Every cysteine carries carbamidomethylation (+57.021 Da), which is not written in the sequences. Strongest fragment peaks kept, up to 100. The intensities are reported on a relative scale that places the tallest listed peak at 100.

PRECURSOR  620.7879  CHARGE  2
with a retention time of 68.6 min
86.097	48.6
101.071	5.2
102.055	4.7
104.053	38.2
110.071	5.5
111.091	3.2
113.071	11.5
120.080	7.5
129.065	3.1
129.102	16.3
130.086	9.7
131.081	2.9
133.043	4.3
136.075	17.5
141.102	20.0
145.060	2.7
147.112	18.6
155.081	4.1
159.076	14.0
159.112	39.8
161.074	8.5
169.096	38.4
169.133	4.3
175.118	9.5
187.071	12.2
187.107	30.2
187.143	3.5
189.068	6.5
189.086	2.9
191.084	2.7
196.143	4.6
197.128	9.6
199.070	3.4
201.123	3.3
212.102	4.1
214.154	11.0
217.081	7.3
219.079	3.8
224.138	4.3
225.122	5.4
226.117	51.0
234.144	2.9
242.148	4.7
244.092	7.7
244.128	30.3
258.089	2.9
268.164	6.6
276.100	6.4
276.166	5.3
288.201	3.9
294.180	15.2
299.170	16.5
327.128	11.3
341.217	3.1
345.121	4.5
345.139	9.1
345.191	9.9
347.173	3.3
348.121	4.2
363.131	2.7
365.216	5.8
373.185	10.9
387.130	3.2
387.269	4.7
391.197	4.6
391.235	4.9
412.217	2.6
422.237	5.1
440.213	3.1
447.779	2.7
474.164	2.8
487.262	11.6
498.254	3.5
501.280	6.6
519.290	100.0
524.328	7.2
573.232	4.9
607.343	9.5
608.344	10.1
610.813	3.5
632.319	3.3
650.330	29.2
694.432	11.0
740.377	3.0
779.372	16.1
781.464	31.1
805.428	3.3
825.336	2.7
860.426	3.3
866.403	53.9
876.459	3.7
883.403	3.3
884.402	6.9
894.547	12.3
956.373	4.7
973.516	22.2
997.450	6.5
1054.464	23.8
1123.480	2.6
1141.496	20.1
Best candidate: VSGMSEMPGAFK (prob. 0.99)
Modified residues: none; Chemical formula: C53H85N13O17S2; Monoisotopic mass: 1239.5628 Da; Precursor error: -1.2 ppm; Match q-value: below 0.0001; Precursor neutral mass: 1239.561 Da
Identified fragments:
147.112 → y1
294.180 → y2
365.216 → y3
422.237 → y4
519.290 → y5
650.330 → y6
779.372 → y7
866.403 → y8
997.450 → y9
1054.464 → y10
1141.496 → y11
187.107 → b2
244.128 → b3
129.102 → y1-H2O
130.086 → y1-NH3
1123.480 → y11-H2O
169.096 → b2-H2O
226.117 → b3-H2O
573.232 → b6-H2O
159.112 → a2
101.071 → internal GA-CO
129.065 → internal GA
145.060 → internal SG
155.081 → internal PG
161.074 → internal GM-CO
189.068 → internal GM
189.086 → internal SE-CO
191.084 → internal MS-CO
199.070 → internal SE-H2O
217.081 → internal SE
219.079 → internal MS
258.089 → internal SGM-H2O
276.100 → internal SGM
348.121 → internal MSE
363.131 → internal SGMS
373.185 → internal PGAF
102.055 → imm(E)
104.053 → imm(M)
120.080 → imm(F)
Another precursor seems to contribute: DAGTISGLHVLR (2+), giving y1 175.118, b2 187.071, b3 244.092, y2 288.201, b4 345.139, y3 387.269, y4 524.328, y6 694.432, y7 781.464, y8 894.547

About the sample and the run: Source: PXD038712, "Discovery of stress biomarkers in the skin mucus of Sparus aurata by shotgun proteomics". Taxon: Sparus aurata. Experimental condition: material: skin mucus; treatment: hypoxia. Enzymatic digestion was performed using trypsin. What were the spectra measured on? Q Exactive.